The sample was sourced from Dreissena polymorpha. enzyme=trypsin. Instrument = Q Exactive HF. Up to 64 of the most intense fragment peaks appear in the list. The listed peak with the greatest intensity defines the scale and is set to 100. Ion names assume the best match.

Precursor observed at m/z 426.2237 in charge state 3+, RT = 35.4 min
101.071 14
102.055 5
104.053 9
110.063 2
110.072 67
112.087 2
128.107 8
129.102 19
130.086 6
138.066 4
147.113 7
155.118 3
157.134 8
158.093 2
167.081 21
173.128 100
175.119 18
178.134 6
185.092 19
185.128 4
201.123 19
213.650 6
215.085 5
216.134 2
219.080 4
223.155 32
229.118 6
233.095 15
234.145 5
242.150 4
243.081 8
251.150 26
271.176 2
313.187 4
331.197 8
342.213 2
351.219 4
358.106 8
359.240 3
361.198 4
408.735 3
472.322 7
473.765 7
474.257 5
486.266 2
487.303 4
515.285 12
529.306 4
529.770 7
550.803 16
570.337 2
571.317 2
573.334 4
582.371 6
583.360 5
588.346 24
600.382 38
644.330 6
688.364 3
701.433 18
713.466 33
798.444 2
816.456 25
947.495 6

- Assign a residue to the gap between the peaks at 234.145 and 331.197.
  Gap of 97.052 observed, consistent with residue mass 97.053 for proline (P).

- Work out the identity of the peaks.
  y1 +K: 147.11
y2 +S: 234.15
y3 +P: 331.20
y4 +R: 487.30
y5 +T: 588.35
y6 +L: 701.43
y6++: 351.22
y7 +D: 816.46
y7++: 408.74
y8 +M: 947.50
y8++: 474.26
b2 +TV: 201.12
y1-H2O: 129.10
y1-NH3: 130.09
y2-H2O: 216.13
y3-H2O: 313.19
y5-H2O: 570.34
y5-NH3: 571.32
y6-H2O++: 342.21
y7-H2O: 798.44
y9-H2O++: 529.77
a2: 173.13
DLTR internal: 486.27
E immonium: 102.06
M immonium: 104.05
R-NH3 immonium: 112.09

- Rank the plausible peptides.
  TVEMDLTRPSK, 99%

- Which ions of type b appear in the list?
  b2.

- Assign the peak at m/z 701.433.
  mz=701.433; ion=y6; description=the last 6 residues (LTRPSK), charge 1+